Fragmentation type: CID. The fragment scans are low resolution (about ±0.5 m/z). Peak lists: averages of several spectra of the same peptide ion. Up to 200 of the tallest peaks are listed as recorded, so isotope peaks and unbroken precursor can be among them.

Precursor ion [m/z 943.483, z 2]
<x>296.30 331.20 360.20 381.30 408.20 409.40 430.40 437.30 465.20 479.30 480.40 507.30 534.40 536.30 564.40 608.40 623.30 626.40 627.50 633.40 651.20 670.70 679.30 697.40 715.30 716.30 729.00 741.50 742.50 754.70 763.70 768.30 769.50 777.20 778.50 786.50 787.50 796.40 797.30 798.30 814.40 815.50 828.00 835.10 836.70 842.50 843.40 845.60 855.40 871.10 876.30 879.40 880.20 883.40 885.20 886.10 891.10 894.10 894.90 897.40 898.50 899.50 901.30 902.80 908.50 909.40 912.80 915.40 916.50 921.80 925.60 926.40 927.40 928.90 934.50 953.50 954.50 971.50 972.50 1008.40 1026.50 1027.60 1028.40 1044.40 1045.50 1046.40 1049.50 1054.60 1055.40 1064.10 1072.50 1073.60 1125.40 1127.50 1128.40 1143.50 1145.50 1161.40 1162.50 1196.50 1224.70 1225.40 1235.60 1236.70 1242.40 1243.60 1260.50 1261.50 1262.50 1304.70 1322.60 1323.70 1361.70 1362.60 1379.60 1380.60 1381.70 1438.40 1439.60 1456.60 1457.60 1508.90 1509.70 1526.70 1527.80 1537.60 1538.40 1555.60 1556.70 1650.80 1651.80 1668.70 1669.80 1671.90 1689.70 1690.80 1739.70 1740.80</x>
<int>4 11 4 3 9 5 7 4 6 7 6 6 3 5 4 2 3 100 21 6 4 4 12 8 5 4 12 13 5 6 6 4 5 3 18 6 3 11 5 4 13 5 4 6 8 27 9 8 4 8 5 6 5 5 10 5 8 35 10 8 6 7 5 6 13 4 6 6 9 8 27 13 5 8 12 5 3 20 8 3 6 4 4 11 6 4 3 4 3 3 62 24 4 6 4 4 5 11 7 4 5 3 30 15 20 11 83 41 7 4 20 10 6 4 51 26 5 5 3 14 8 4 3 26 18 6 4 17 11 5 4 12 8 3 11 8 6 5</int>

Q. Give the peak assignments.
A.
- y(3)+, 331.20
- y(4)+, 430.40
- y(6)+, 626.40
- y(7)+, 741.50
- y(8)+, 842.50
- y(9)+, 971.50
- y(10)+, 1072.50
- y(11)+, 1235.60
- y(12)+, 1322.60
- y(13)+, 1379.60
- y(14)+, 1526.70
- y(15)+, 1689.70
- y(16)++, 894.10
- b(3)+, 360.20
- b(4)+, 507.30
- b(6)+, 651.20
- b(7)+, 814.40
- b(8)+, 915.40
- b(9)+, 1044.40
- b(10)+, 1145.50
- b(11)+, 1260.50
- b(13)+, 1456.60
- b(14)+, 1555.60
- b(15)+, 1668.70
- y(6)-H2O+, 608.40
- y(9)-H2O+, 953.50
- y(10)-H2O+, 1054.60
- y(12)-H2O+, 1304.70
- y(13)-H2O+, 1361.70
- b(7)-H2O+, 796.40
- b(8)-H2O+, 897.40
- b(9)-H2O+, 1026.50
- b(10)-H2O+, 1127.50
- b(11)-H2O+, 1242.40
- b(14)-H2O+, 1537.60
- b(15)-H2O+, 1650.80
- a(4)+, 479.30
- a(5)+, 536.30
- a(6)+, 623.30
- precursor-H2O++, 934.50
- y(6)+ 13C, 627.50
- y(7)+ 13C, 742.50
- b(7)-H2O+ 13C, 797.30
- b(7)+ 13C, 815.50
- y(8)+ 13C, 843.40
- b(8)-H2O+ 13C, 898.50
- y(9)+ 13C, 972.50
- b(9)-H2O+ 13C, 1027.60
- b(9)+ 13C, 1045.50
- y(10)+ 13C, 1073.60
- b(10)-H2O+ 13C, 1128.40
- y(11)+ 13C, 1236.70
- b(11)-H2O+ 13C, 1243.60
- b(11)+ 13C, 1261.50
- y(12)+ 13C, 1323.70
- y(13)+ 13C, 1380.60
- b(13)+ 13C, 1457.60
- y(14)+ 13C, 1527.80
- b(14)-H2O+ 13C, 1538.40
- b(14)+ 13C, 1556.70
- b(15)-H2O+ 13C, 1651.80
- b(15)+ 13C, 1669.80
- y(15)+ 13C, 1690.80

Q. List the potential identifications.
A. VPYFGSYTETDPVVIAK
How sure: 99%
Alternatives: none in contention

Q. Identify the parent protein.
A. Signal recognition particle subunit SRP54 (srp54, P21565), residues 157 to 173.